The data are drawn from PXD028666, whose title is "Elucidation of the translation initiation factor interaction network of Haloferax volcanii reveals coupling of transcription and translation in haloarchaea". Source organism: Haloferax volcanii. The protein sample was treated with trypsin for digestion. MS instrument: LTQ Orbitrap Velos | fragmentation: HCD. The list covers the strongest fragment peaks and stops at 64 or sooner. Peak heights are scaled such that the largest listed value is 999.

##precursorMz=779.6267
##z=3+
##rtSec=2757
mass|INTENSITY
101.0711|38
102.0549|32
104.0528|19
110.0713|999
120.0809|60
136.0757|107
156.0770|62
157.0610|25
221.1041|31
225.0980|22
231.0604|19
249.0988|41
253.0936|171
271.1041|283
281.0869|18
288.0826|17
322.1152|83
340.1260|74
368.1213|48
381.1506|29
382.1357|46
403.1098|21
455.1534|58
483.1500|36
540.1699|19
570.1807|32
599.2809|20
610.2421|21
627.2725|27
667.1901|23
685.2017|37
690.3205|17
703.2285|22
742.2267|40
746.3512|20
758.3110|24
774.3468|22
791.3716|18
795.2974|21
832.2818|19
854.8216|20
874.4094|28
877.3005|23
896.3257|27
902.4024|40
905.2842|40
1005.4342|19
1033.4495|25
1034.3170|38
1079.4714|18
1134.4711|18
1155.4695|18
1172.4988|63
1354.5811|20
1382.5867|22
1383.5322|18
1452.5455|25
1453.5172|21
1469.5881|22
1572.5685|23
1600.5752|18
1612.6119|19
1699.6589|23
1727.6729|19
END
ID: SDHDDDGYEMPDREEFQHD
Est. probability: 99%
Modified residues: none; Calculated mass: 2335.8560 Da; Precursor error: +1.0 ppm; Cleavages seen: 9 of 18
Fragment matches:
101.0711 Imm-Q
102.0549 Imm-E
104.0528 Imm-M
110.0713 Imm-H
120.0809 Imm-F
136.0757 Imm-Y
231.0604 internal DD
253.0936 y2-18
271.1041 y2
288.0826 internal DDG
322.1152 b3-18
340.1260 b3
368.1213 internal DHD
381.1506 y3-18
382.1357 y3-17
403.1098 internal DDDG
455.1534 b4
483.1500 internal DHDD
570.1807 b5
627.2725 internal PDREE
667.1901 b6-18
685.2017 b6
742.2267 b7
774.3468 internal PDREEF
877.3005 a8
896.3257 b15^2
905.2842 b8
1155.4695 y9-17
1172.4988 y9